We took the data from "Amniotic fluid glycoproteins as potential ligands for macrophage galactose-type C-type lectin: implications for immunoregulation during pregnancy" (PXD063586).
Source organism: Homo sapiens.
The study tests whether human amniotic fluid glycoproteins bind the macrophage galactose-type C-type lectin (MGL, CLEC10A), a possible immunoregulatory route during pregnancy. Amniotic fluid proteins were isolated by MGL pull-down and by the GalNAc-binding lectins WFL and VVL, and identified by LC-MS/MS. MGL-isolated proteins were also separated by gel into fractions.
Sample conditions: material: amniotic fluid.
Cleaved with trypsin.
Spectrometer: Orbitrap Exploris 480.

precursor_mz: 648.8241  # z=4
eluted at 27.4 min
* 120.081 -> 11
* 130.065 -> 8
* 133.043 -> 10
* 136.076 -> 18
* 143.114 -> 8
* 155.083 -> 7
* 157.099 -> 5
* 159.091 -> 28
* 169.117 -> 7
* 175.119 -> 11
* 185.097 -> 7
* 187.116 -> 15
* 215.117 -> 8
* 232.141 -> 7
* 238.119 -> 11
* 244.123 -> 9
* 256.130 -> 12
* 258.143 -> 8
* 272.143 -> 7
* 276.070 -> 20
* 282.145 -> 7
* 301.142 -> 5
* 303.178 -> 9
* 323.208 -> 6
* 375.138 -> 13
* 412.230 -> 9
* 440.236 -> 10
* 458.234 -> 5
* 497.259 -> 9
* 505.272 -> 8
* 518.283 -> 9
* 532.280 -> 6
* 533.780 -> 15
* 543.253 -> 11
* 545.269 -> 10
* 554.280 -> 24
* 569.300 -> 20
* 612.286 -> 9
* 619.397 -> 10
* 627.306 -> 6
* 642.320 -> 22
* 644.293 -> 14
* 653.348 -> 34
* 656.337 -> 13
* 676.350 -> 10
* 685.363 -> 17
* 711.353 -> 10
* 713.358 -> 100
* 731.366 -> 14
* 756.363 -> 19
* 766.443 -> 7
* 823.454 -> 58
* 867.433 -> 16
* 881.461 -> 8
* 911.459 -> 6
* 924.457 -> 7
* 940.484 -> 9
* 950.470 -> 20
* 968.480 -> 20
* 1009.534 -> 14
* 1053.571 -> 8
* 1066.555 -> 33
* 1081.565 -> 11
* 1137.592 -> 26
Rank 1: [+57.0215]-VDRDVAPGTLC[+57.0215]DVAGWGIVNHAGR
Match confidence: fair, 80%
Peaks accounted for: imm C(cam) = 133.04, int. PG = 155.08, b1 = 157.10, imm W = 159.09, y1 = 175.12, y2 = 232.14, int. PGT-H2O = 238.12, int. PGT = 256.13, y3 = 303.18, y8++ = 412.23, y4 = 440.24, y9++ = 505.27, b10-H2O++ = 532.28, y10++ = 533.78, b4 = 543.25, y5 = 554.28, y11++ = 569.30, b5 = 642.32, y6 = 653.35, y13++ = 676.35, a6 = 685.36, b6 = 713.36, y14++ = 756.36, y8 = 823.45, b8 = 867.43, a9 = 940.48, b9-H2O = 950.47, b9 = 968.48, y9 = 1009.53, a10 = 1053.57, y10 = 1066.56, b10 = 1081.57, y11 = 1137.59